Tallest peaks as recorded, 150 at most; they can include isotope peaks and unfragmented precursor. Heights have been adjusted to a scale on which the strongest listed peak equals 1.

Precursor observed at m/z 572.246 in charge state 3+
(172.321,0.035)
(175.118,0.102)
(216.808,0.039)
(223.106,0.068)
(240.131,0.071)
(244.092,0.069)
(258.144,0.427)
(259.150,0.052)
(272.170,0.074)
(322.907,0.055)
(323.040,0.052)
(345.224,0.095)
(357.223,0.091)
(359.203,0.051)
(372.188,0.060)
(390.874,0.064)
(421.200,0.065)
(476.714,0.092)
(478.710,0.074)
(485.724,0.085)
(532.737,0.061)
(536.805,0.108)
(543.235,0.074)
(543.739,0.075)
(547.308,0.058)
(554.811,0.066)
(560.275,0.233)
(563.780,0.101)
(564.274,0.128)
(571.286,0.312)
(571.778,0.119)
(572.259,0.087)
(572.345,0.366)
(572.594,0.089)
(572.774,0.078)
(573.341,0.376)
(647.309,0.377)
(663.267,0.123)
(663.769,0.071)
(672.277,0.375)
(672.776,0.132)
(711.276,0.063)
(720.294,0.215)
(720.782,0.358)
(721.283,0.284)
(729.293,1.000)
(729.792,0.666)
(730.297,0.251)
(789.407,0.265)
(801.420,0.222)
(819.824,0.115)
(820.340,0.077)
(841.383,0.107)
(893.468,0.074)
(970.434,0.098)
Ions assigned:
mz,ion
175.12,y_1
272.17,y_2
359.20,y_3
560.28,y_5
647.31,y_6
841.38,y_8
421.20,y_8(2+)
970.43,y_9
485.72,y_9(2+)
543.24,y_10(2+)
672.28,y_12(2+)
729.29,y_13(2+)
258.14,b_2
372.19,b_3
476.71,y_9-H2O(2+)
663.27,y_12-H2O(2+)
720.29,y_13-H2O(2+)
720.78,y_13-NH3(2+)
240.13,b_2-H2O
244.09,NE internal
259.15,b_2 13C
543.74,y_10(2+) 13C
663.77,y_12-H2O(2+) 13C
672.78,y_12(2+) 13C
721.28,y_13-NH3(2+) 13C
729.79,y_13(2+) 13C
730.30,y_13(2+) 13C2
Plausible peptides: {"[Acetyl]-SKNEEDEGHSNSSPR": "98%"}
Mods: acetylation on the N-terminus; Theoretical neutral mass: 1713.7190 Da; Species: Homo sapiens

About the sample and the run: Sample origin: Homo sapiens. Experimental condition: run type: fraction series; strain: Jurkat; material: cell lysate; extract: ubiquitinated peptides (COFRADIC enrichment); method: Q Exactive. Fragmentation: HCD.